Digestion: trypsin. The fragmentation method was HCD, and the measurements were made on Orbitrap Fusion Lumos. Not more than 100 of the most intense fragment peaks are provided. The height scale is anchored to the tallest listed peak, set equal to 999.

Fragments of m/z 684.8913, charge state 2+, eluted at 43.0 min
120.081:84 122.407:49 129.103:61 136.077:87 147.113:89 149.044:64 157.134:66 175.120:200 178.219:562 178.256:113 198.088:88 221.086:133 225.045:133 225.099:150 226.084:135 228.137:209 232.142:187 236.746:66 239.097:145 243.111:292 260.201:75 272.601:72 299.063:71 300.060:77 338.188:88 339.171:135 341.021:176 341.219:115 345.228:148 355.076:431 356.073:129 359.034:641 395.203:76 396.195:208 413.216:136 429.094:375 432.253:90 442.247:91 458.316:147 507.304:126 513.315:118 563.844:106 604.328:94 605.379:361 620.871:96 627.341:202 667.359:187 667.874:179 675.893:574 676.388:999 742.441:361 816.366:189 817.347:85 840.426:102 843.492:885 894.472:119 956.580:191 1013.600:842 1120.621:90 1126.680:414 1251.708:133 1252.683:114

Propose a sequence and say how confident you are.
QNLGITHFIIGR (confident, 99%)

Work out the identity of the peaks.
mz,ion
120.081,imm(F)
175.120,y1
225.099,b2-H2O
226.084,b2-NH3
228.137,NL internal
232.142,y2
243.111,b2
338.188,b3-H2O
339.171,b3-NH3
345.228,y3
395.203,b4-H2O
396.195,b4-NH3
413.216,b4
458.316,y4
507.304,y9++
563.844,y10++
605.379,y5
620.871,y11++
675.893,precursor-H2O++
676.388,precursor-NH3++
742.441,y6
843.492,y7
956.580,y8
1013.600,y9
1120.621,b10-NH3
1126.680,y10

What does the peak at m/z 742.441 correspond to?
Ion y6 is the peak at m/z 742.441: the last 6 residues (HFIIGR), charge 1+.

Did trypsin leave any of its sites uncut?
It has none.

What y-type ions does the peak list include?
y1, y2, y3, y4, y5, y6, y7, y8, y9, y10 and y11.